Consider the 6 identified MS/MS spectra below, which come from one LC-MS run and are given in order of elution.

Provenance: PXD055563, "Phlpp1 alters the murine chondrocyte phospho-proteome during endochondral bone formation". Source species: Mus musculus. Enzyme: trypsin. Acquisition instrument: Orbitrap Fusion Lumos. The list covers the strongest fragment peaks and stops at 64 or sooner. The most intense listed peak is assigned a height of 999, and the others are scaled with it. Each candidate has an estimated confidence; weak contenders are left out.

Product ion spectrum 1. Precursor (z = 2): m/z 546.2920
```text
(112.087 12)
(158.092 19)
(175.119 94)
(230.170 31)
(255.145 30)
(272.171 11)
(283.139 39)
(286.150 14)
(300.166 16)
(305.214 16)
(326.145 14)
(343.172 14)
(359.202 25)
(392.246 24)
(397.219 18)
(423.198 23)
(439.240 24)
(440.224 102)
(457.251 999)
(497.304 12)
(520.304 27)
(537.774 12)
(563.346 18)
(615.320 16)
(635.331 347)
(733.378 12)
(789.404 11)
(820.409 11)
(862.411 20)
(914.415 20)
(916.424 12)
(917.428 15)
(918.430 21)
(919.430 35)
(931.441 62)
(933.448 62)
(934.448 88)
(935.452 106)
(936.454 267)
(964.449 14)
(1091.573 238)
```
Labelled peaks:
Imm-R-NH3	112.087
y1-NH3	158.092
y1	175.119
internal PGQ	283.139
y2-NH3	286.150
tag ion	305.214
y3-NH3	343.172
b1	392.246
y4-H2O	439.240
y4-NH3	440.224
y4	457.251
b2	520.304
precursor-NH3++	537.774
b3	635.331
b5	789.404
precursor	1091.573
First choice: (tmtpro)-SQDPGQR
How sure: probable, 95%

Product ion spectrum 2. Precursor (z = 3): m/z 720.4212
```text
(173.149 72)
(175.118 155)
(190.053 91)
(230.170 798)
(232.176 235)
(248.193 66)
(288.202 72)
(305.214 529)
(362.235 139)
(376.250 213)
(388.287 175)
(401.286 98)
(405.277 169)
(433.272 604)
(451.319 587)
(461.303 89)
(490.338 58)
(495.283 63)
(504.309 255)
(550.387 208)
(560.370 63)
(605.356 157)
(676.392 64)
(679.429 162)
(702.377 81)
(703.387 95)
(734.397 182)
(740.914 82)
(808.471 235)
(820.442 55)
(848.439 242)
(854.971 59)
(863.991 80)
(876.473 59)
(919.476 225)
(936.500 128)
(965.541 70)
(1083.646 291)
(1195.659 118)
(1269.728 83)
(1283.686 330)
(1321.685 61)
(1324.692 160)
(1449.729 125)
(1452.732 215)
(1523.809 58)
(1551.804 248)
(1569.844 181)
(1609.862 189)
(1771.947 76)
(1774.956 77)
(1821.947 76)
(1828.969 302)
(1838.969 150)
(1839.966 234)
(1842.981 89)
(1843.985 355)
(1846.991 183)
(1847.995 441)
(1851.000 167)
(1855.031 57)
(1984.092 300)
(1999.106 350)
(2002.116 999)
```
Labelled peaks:
tag ion	305.214
a1	405.277
b1	433.272
y1	451.319
b2	504.309
y2	550.387
b3	605.356
b7++	676.392
y3	679.429
b4	734.397
b8++	740.914
y4	808.471
a5	820.442
b5	848.439
b10++	854.971
y10++	863.991
b6	919.476
b9	1609.862
First choice: (tmtpro)-QATENAK(tmtpro)EEVK(tmtpro)
How sure: secure, 99%

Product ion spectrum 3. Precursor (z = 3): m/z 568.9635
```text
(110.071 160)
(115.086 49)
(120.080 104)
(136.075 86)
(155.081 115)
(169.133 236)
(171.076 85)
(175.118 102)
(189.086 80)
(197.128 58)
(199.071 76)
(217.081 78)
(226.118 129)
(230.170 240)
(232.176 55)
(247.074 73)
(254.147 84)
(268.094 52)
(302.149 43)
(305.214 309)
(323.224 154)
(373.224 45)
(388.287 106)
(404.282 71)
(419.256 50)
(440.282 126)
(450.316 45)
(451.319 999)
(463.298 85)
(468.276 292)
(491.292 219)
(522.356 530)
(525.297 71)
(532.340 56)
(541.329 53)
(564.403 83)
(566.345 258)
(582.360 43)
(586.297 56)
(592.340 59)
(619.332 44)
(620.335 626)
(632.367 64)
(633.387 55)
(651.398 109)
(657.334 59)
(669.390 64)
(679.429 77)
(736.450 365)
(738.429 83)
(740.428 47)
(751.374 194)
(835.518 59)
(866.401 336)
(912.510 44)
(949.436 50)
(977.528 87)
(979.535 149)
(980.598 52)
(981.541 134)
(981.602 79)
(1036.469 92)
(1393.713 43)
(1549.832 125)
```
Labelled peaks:
tag ion	305.214
y1	451.319
a1	463.298
b1	491.292
y2	522.356
a2	592.340
b2	620.335
y3-H2O	633.387
y3	651.398
y4	738.429
b3	751.374
b4	866.401
b5-H2O	949.436
b6-H2O	1036.469
First choice: (tmtpro)-WEMDTSEAK(tmtpro)
How sure: secure, 99%

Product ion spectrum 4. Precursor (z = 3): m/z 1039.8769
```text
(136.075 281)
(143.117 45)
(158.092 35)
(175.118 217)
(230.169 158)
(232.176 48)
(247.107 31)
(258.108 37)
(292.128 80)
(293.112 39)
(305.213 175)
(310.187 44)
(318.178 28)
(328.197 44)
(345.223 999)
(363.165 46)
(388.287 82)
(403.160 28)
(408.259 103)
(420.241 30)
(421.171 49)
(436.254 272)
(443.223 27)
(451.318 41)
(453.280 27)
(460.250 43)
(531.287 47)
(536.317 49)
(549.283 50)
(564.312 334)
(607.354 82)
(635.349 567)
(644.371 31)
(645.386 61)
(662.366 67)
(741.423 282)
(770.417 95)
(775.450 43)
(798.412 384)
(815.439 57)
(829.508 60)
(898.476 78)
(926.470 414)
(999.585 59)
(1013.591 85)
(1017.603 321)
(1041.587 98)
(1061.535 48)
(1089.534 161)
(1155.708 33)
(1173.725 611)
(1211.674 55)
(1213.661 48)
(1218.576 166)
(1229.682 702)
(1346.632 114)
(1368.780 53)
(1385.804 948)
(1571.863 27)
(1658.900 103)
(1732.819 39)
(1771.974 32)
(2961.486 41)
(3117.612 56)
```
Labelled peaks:
Imm-Y	136.075
y1-NH3	158.092
y1	175.118
internal EQ	258.108
internal YQ	292.128
internal YE	293.112
tag ion	305.213
y3-NH3	328.197
y3	345.223
internal QAY	363.165
internal QYE-H2O	403.160
a1	408.259
internal QYE	421.171
b1	436.254
y4-NH3	443.223
y4	460.250
y5	531.287
a2	536.317
b2	564.312
a3	607.354
b3	635.349
y6	644.371
internal PDK(tmtpro)	645.386
y7	741.423
a4	770.417
b4	798.412
a5	898.476
b5	926.470
a6	1061.535
b6	1089.534
y8-H2O	1155.708
y8	1173.725
b7	1218.576
b8	1346.632
y10-NH3	1368.780
y10	1385.804
y12	1571.863
y13	1658.900
b12	1732.819
y14	1771.974
precursor	3117.612
First choice: (tmtpro)-MQAYQYEQISADPDK(tmtpro)PLADGIR
How sure: secure, 99%

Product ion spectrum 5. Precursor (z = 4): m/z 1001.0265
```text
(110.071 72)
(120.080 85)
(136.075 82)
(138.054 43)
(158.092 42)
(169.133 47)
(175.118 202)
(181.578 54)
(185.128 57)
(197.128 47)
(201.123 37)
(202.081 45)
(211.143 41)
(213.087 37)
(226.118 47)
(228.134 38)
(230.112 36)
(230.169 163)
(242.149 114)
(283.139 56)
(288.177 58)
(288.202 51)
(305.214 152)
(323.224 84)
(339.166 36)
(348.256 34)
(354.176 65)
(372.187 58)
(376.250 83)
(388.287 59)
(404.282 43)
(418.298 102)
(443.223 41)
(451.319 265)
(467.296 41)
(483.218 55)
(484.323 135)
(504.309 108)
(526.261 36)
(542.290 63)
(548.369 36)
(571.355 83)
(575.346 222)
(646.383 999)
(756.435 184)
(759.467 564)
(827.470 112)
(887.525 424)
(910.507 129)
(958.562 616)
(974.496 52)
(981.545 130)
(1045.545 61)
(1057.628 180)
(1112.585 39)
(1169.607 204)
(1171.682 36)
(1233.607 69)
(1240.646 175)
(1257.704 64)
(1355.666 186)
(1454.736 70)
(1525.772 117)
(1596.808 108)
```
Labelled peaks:
y1-NH3	158.092
internal PV-CO	169.133
y1	175.118
internal AL	185.128
internal PV	197.128
internal NS	202.081
internal VQ	228.134
internal AAS	230.112
internal LQ	242.149
y2	288.202
tag ion	305.214
a1	348.256
internal AVNS	372.187
b1	376.250
y4-NH3	467.296
y4	484.323
b2	504.309
y5	571.355
b3	575.346
b4	646.383
y7	756.435
b5	759.467
y8	827.470
b6	887.525
y9-CH4SO	910.507
b7	958.562
y10-CH4SO	981.545
y10	1045.545
b8	1057.628
y11-CH4SO	1112.585
y12-CH4SO	1169.607
b9	1171.682
y12	1233.607
y13-CH4SO	1240.646
y14-CH4SO	1355.666
y15-CH4SO	1454.736
y16-CH4SO	1525.772
y17-CH4SO	1596.808
First choice: (tmtpro)-AQAALQAVNSVQSGNLALAASAAAVDAGMAM(ox)AGQSPVLR
How sure: probable, 90%

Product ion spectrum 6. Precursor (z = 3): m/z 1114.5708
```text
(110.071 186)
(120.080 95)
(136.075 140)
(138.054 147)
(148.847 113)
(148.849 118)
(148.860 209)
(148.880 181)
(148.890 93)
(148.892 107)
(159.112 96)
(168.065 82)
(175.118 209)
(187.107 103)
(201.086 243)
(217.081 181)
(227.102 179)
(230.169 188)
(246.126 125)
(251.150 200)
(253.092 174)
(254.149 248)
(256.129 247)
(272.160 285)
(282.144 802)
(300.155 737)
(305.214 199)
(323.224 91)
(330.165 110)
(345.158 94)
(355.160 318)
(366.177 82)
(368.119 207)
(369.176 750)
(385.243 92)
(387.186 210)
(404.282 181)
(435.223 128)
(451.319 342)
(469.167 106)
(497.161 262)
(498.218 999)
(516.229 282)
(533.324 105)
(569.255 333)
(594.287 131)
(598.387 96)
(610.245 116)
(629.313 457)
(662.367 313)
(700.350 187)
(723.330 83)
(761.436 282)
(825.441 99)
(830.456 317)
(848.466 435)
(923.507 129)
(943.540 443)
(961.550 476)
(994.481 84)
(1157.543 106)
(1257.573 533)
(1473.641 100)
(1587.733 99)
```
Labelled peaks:
Imm-F	120.080
Imm-Y	136.075
y1	175.118
tag ion	305.214
internal ISE	330.165
internal PEQ	355.160
b1	404.282
b2	533.324
internal PEQVD	569.255
b3	662.367
b4	761.436
b5-H2O	830.456
b5	848.466
b6-H2O	943.540
b6	961.550
y10	1257.573
y12	1473.641
First choice: (tmtpro)-VEEVSLPEQVDIIISEPMGYMLFNER
How sure: probable, 90%